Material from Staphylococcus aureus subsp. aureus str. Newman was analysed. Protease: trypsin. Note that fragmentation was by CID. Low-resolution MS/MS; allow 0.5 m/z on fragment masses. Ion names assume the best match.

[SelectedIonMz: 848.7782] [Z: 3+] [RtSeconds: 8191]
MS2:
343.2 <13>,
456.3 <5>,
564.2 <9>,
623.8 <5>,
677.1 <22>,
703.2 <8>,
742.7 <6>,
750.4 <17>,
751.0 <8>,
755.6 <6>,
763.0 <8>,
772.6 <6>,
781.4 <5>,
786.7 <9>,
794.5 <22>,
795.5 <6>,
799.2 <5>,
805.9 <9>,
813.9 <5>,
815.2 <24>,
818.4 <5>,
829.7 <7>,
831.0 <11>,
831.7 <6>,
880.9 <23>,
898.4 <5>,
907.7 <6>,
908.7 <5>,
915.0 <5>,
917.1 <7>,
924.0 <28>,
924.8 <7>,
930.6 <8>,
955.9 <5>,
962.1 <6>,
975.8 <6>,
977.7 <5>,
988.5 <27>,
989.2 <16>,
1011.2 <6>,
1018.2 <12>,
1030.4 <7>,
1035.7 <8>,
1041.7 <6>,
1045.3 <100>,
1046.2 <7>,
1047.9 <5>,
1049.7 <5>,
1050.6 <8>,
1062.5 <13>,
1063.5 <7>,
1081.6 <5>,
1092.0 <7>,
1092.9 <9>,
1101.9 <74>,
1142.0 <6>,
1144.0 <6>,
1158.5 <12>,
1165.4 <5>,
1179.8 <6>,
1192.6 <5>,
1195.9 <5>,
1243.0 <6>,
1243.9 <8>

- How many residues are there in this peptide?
  22 amino acid residues.

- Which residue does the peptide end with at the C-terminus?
  It is lysine (K).

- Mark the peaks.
  930.6 [y8]; 564.2 [y10++ +PV]; 677.1 [y12++ +PE]; 750.4 [y13++ +F]; 815.2 [y14++ +E]; 880.9 [y15++ +M]; 988.5 [y17++ +ES]; 1101.9 [y19++ +IL]; 1158.5 [y20++ +I]; 343.2 [b3 +NDI]; 456.3 [b4 +I]; 1192.6 [b10]; 805.9 [y14-H2O++]; 898.4 [b8-H2O]; 924.0 [y16++ or b16-H2O++]; 1045.3 [y18++ or b9]

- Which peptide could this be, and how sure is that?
  NDIILESMEFPEPVIHLSVEPK(+8.01) (near certain, 99%)

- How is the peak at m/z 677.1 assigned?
  It is y12++ at m/z 677.1: the last 12 residues (PEPVIHLSVEPK), charge 2+.

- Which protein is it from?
  Elongation factor G (fusA, A6QEJ9), residues 394 to 415.

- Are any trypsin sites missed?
  Missed cleavages: none.

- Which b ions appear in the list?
  b3, b4 and b10.